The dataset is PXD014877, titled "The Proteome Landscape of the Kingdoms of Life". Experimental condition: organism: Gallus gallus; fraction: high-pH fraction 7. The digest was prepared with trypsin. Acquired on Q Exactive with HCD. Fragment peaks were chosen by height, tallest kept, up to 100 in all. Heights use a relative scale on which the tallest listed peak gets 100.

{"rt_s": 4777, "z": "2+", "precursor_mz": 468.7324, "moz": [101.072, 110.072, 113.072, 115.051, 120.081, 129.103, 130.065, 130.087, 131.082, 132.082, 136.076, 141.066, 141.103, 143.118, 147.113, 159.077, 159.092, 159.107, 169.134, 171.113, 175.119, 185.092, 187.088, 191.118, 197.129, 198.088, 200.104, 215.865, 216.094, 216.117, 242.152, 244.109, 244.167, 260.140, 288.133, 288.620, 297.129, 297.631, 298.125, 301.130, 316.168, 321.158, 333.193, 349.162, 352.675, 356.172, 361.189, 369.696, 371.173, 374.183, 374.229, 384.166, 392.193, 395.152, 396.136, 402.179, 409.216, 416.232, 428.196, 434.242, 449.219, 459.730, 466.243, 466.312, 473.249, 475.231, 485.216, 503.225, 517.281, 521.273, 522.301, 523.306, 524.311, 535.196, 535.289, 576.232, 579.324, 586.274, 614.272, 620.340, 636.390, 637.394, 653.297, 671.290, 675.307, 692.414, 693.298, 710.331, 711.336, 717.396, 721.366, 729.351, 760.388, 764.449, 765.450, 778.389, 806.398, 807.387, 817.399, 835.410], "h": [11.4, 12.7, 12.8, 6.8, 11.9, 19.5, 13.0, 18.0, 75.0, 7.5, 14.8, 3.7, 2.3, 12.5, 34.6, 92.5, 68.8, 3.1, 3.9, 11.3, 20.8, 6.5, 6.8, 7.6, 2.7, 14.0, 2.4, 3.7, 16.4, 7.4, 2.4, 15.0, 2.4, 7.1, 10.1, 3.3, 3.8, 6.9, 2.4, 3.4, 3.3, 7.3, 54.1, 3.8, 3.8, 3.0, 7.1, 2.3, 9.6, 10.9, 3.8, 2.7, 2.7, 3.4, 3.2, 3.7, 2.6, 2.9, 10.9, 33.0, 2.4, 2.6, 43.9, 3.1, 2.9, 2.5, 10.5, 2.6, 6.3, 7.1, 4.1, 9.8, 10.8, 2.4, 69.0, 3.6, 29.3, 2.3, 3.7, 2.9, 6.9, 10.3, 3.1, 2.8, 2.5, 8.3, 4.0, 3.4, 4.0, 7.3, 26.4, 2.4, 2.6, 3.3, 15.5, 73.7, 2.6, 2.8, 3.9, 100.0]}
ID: TGGWTTWK (prob. 99%)
Modifications: none; Calculated mass: 935.4501 Da; Explained intensity: 63%; Backbone bonds with an ion: 7 of 7; Source protein: Glyoxylate reductase/hydroxypyruvate reductase (GRHPR, A0A8V0X9T4); Protein positions: 129-136; Order taken from the database: none
Interpreted peaks: 115.051 int GG, 129.103 y1-H2O, 130.087 y1-NH3, 131.082 a2, 141.066 b2-H2O, 147.113 y1, 159.077 b2, 159.092 immonium W, 198.088 b3-H2O, 244.109 int GW, 260.140 int WT-CO, 288.133 int WT, 301.130 int GGW, 316.168 y2-NH3, 333.193 y2, 352.675 y5-NH3++, 361.189 y5++, 374.183 a4, 384.166 b4-H2O, 402.179 b4, 416.232 y3-H2O, 434.242 y3, 459.730 precursor-H2O++, 475.231 a5, 485.216 b5-H2O, 503.225 b5, 517.281 y4-H2O, 535.289 y4, 721.366 y5, 760.388 y6-H2O, 778.389 y6, 817.399 y7-H2O, 835.410 y7